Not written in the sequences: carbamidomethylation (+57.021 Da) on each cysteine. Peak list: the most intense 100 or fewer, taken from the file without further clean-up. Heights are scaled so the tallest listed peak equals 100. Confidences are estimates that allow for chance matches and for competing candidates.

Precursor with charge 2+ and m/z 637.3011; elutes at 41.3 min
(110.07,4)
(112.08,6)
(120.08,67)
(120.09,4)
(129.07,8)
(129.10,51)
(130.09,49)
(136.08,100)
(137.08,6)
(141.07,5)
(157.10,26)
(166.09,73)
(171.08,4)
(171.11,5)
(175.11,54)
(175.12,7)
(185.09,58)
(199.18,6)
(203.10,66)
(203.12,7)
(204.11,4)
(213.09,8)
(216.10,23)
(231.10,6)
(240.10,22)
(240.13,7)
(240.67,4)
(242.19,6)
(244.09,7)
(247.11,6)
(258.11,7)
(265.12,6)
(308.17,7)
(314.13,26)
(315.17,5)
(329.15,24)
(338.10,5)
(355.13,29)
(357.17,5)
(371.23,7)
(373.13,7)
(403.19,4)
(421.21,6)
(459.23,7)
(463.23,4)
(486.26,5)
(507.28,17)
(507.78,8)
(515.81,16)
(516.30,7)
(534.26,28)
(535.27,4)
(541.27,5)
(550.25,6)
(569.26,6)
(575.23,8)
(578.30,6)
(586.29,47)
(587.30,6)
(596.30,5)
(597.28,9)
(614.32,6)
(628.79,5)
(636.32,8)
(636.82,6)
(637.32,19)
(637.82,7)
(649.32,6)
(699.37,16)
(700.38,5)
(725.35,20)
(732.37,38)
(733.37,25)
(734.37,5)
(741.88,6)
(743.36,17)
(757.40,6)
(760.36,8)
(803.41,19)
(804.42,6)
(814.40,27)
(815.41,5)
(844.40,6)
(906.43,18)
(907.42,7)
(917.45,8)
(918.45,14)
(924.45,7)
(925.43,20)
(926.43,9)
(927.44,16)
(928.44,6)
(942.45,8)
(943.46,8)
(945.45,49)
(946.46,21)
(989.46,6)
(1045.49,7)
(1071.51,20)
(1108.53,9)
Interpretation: TTEQDLKEYF, 99%
Calculated monoisotopic mass: 1272.5874 Da
Matched intensity: 59%
Bonds covered: 7 of 9
Organism: Homo sapiens
Observed mass: 1272.588 Da
Residues the ladder does not order: K7-E8
Fragment annotation:
* 120.08 = imm. F
* 136.08 = imm. Y
* 137.08 = imm. Y M+1
* 166.09 = y(1)
* 175.11 = a(2)
* 185.09 = b(2)-H2O
* 203.10 = b(2)
* 204.11 = b(2) M+1
* 213.09 = internal TE-H2O
* 216.10 = internal QD-CO
* 231.10 = internal TE
* 240.10 = internal EQ-H2O
* 242.19 = internal LK
* 244.09 = internal QD
* 258.11 = internal EQ
* 314.13 = b(3)-H2O
* 329.15 = y(2)
* 355.13 = internal EQD-H2O
* 357.17 = internal QDL
* 371.23 = internal LKE
* 373.13 = internal EQD
* 403.19 = internal KEY-H2O
* 421.21 = internal KEY
* 569.26 = y(4)-NH3
* 575.23 = b(5)
* 586.29 = y(4)
* 628.79 = p-NH3++
* 699.37 = y(5)
* 700.38 = y(5) M+1
* 814.40 = y(6)
* 815.41 = y(6) M+1
* 917.45 = a(8)
* 924.45 = y(7)-H2O
* 925.43 = y(7)-NH3
* 926.43 = y(7)-NH3 M+1
* 927.44 = b(8)-H2O
* 928.44 = b(8)-H2O M+1
* 942.45 = y(7)
* 943.46 = y(7) M+1
* 945.45 = b(8)
* 946.46 = b(8) M+1
* 1071.51 = y(8)

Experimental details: Sample: Homo sapiens. Spectra were acquired by HCD fragmentation.